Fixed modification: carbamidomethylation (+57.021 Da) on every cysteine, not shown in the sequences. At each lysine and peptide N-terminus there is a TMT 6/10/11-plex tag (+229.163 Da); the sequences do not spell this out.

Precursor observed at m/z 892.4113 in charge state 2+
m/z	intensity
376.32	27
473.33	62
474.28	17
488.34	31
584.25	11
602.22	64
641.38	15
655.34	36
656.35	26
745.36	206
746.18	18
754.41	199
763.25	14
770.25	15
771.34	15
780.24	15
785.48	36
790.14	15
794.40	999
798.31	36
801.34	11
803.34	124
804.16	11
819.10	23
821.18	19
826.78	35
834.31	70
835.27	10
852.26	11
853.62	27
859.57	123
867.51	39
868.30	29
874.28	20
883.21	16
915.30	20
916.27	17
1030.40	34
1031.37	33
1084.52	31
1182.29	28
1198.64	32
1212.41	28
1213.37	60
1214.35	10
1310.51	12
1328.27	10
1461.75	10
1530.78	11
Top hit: S[+79.9663]VS[+79.9663]RS[+79.9663]PVPEK
ID confidence: 0.70
Other contenders: none found
Measured neutral mass: 1782.808 Da
Assigned peaks: y1 (376.32); y3 (602.22); y5 (798.31); b4 (819.10); b7 (1182.29); y2-NH3 (488.34); y6-H3PO4 (867.51); b7-H3PO4 (1084.52); b9-H3PO4 (1310.51)

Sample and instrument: Derived from Homo sapiens. Sample conditions: strain: HEK293T; material: cells; extract: phosphopeptide enrichment (Fe-NTA); fraction: 2. Digestion protease: trypsin. The measurements used Orbitrap Fusion Lumos as the mass spectrometer and CID for fragmentation. Low-resolution MS/MS; allow 0.5 m/z on fragment masses.